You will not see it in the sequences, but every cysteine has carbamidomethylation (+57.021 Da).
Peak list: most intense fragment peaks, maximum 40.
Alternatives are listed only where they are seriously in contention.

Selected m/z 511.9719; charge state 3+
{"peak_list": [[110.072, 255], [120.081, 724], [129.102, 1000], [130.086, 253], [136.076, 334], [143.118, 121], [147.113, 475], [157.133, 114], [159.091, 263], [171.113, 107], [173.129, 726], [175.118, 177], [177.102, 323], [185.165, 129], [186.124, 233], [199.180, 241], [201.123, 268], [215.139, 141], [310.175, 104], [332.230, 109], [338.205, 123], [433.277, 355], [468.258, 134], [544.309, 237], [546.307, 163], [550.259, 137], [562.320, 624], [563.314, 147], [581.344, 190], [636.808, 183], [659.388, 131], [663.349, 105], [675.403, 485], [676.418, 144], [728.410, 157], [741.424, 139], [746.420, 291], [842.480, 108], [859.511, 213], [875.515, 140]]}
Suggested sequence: GFNKVLSLIETGKK
Reliability: very high
Competing matches: -
Mods: none
Chemical formula: C70H120N18O20
Calculated mass: 1532.8926 Da
Mass error: +0.8 ppm
Bonds covered: 8 of 13
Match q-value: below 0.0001
Taxon: Nasonia vitripennis
Precursor neutral mass: 1532.894 Da
Residues whose order the peaks leave open: G1-V5, G12-K13
Matched peaks: y1 = 147.11, y3 = 332.23, y4 = 433.28, y5 = 562.32, y6 = 675.40, y6(2+) = 338.21, y8 = 875.52, b5 = 546.31, b6 = 659.39, b7 = 746.42, b8 = 859.51, y1-H2O = 129.10, y1-NH3 = 130.09, y5-H2O = 544.31, b7-H2O = 728.41, b8-NH3 = 842.48, a2 = 177.10, int(LS-CO) = 173.13, int(GK) = 186.12, int(LS) = 201.12, immonium F = 120.08

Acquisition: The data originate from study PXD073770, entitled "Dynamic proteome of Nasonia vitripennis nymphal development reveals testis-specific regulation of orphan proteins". This one is from Nasonia vitripennis. The proteins were cleaved with trypsin. The mass spectrometer used for acquisition was Q Exactive HF.